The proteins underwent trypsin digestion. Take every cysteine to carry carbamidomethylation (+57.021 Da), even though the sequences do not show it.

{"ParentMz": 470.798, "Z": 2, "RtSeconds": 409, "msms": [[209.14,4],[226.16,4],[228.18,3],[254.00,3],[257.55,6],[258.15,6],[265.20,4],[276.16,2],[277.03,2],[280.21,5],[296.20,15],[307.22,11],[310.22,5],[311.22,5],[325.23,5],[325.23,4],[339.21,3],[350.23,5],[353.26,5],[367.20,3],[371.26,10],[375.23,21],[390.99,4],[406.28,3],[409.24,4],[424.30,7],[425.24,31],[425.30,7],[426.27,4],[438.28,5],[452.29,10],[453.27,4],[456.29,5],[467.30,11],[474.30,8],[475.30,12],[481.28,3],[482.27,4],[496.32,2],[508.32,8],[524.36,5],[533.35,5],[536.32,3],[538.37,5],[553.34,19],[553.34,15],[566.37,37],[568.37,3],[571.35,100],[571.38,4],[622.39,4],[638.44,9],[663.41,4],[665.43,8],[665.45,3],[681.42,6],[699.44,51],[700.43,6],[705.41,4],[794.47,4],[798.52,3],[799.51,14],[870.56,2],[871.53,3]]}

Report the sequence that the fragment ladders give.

The precursor is at m/z 470.798, its charge is 2+, and its neutral mass is 939.581 Da.

Start at 19.018 (water plus a proton) and follow the y series from the C-terminus:
y2 276.16: +257.14 = a gap that may be E + K, or R + T (this step gives no order)
y3 375.23: +99.07 = V
y4 474.30: +99.07 = V
y5 571.35: +97.05 = P
y6 699.44: +128.09 = K
y7 798.52: +99.08 = V
Taking the last y ion from MH+ leaves 142.07 = tentatively A + A

In the b series, reading runs from the N-terminus and begins at a proton (1.007):
b ion 467.30: +466.29 = a gap that this step does not resolve
b ion 566.37: +99.07 = V
b ion 665.43: +99.06 = V
b ion 794.47: +129.04 = E
How far from the last b ion to MH+ minus water? 128.11 = K

Reading, N- to C-terminus: (142.07 Da)VKPVVEK (unresolved stretches are given as masses).

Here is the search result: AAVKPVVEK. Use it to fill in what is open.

AA weighs 142.074, for the gap of 142.07.
Total: 939.575 Da calculated, 939.581 Da from the precursor.

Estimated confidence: very strong, 99%
Assigned peaks: 571.35 (y5) | 699.44 (y6) | 566.37 (b6) | 425.24 (int PVVE) | 375.23 (y3) | 553.34 (y5-H2O) | 467.30 (b5) | 665.43 (b7) | 474.30 (y4) | 258.15 (y2-H2O) | 325.23 (int VKP) | 456.29 (y4-H2O) | 350.23 (y6^2) | 794.47 (b8) | 426.27 (y8-H2O^2) | 798.52 (y7) | 276.16 (y2)